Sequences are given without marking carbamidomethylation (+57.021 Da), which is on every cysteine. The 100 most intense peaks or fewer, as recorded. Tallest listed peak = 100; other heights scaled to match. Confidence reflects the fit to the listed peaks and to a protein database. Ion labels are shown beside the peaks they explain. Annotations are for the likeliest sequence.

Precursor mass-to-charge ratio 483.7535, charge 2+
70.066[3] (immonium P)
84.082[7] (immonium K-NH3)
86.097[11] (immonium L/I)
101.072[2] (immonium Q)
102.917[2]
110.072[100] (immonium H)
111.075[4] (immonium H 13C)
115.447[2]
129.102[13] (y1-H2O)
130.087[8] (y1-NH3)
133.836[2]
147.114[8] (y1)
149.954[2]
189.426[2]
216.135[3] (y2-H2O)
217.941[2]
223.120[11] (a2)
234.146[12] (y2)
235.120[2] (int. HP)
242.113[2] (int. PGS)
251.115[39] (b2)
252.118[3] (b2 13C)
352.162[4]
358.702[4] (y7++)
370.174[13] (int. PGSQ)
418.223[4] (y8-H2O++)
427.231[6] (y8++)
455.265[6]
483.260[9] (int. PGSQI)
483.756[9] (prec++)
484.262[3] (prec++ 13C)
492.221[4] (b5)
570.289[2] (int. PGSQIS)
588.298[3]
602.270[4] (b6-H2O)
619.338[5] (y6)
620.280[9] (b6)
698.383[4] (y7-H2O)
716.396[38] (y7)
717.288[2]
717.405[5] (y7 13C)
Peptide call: (ac)-AHPGSQISK
Confidence: 99%
Competing matches: nothing close
Modified residues: acetylation on the N-terminus; Elemental formula: C41H67N13O14; Theoretical neutral mass: 965.4930 Da; Mass error: -0.6 ppm; Explained intensity: 93%; From protein: 40S ribosomal protein S3 (FUG_LOCUS465452, A0A2H3HTA7); Residues: 2-10; Species: Gibberella zeae; Residues the ladder does not order: G4-S5

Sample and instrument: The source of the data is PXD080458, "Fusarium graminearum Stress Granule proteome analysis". The sample was sourced from Fusarium graminearum. Sample conditions: extract: stress granule-enriched fraction. Cleaved with trypsin. Run on Q Exactive.